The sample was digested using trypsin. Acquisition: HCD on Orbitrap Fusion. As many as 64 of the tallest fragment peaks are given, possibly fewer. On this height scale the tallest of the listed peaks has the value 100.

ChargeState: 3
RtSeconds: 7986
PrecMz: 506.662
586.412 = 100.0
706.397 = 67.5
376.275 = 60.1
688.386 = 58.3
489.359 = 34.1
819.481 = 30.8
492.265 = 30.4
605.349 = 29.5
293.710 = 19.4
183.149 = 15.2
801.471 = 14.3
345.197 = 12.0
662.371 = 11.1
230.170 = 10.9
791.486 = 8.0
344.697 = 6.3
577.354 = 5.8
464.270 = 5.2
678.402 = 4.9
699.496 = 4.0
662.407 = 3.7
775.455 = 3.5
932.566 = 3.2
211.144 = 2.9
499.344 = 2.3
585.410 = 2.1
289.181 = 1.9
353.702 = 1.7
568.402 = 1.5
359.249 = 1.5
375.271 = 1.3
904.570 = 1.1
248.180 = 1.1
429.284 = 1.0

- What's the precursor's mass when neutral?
  The neutral mass is 1516.964 Da, from (m/z − 1.00728) × 3.

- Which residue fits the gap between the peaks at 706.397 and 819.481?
  They sit 113.084 apart, and that matches leucine or isoleucine (L/I) (residue mass 113.084).

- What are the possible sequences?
  [TMT6plex]-DFITLLPIK[TMT6plex]
Reliability: 99%

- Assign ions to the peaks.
  183.149: internal LP-CO, 211.144: internal LP, 230.170: tag ion, 293.710: y3++, 345.197: b1, 359.249: y1-NH3, 376.275: y1, 464.270: a2, 489.359: y2, 492.265: b2, 568.402: y3-H2O, 577.354: a3, 586.412: y3, 605.349: b3, 678.402: a4, 688.386: b4-H2O, 699.496: y4, 706.397: b4, 791.486: a5, 801.471: b5-H2O, 819.481: b5, 904.570: a6, 932.566: b6

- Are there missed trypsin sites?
  Zero.

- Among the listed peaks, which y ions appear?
  y1, y2, y3 and y4.

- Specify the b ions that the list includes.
  b1, b2, b3, b4, b5 and b6.